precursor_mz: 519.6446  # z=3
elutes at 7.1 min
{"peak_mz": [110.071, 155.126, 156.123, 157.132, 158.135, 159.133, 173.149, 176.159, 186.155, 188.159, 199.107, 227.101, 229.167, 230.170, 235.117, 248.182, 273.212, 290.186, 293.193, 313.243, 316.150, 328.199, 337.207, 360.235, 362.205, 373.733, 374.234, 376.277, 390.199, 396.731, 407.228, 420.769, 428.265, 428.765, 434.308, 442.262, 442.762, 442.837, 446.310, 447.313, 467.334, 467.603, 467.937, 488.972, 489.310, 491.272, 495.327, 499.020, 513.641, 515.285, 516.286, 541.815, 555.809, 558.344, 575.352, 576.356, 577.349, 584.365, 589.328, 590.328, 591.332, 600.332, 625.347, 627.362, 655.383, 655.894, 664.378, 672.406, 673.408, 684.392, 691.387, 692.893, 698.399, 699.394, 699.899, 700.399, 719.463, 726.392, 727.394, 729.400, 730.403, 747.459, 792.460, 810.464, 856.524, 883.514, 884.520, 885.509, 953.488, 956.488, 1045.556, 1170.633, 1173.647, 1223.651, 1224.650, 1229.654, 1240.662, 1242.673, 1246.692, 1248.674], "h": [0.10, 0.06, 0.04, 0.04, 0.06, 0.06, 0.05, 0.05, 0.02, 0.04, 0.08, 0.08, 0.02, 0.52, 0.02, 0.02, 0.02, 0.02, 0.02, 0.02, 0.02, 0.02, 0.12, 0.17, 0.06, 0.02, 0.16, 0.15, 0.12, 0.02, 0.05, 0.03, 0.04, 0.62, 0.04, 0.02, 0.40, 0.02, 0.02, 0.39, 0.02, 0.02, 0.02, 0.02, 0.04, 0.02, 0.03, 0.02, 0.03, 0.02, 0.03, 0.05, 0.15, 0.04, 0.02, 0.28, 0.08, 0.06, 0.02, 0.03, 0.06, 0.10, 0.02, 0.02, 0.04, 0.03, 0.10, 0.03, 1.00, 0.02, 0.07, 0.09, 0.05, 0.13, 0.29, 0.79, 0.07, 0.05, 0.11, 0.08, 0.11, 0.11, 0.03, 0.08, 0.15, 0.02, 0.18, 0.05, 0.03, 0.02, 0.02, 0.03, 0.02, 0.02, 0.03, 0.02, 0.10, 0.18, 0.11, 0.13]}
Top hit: (+229.16)-C(+57.02)K(+229.16)HPEAK(+229.16) (prob. 99%)
Modifications: a TMT 6/10/11-plex tag on the N-terminus, carbamidomethylation on C1, a TMT 6/10/11-plex tag on K2 and a TMT 6/10/11-plex tag on K7
Error: +0.4 ppm
Matched intensity: 48%
Bonds covered: 6 of 6
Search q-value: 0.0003
Organism: Homo sapiens
Measured neutral mass: 1555.912 Da
Order taken from the database: none
Assigned peaks: 673.41 y4, 230.17 whole tag, 442.76 b3++, 447.31 y2, 576.36 y3, 884.52 b3, 374.23 b2++, 555.81 b5++, 856.52 a3, 376.28 y1, 337.21 y4++, 390.20 b1, 747.46 b2, 110.07 imm H, 810.46 y5, 227.10 internal PE, 199.11 internal PE-CO, 719.46 a2, 591.33 b6++, 584.37 y6++, 362.21 a1, 558.34 y3-H2O, 792.46 y5-H2O, 513.64 prec-H2O+++, 495.33 internal K(+229.16)H, 235.12 internal HP, 396.73 y5-H2O++, 328.20 y4-H2O++

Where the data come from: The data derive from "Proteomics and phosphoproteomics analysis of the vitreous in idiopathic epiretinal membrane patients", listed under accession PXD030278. Organism: Homo sapiens. The sample: material: vitreous humor. Digestion was done with trypsin. Instrument: Orbitrap Exploris 480; fragmentation: HCD.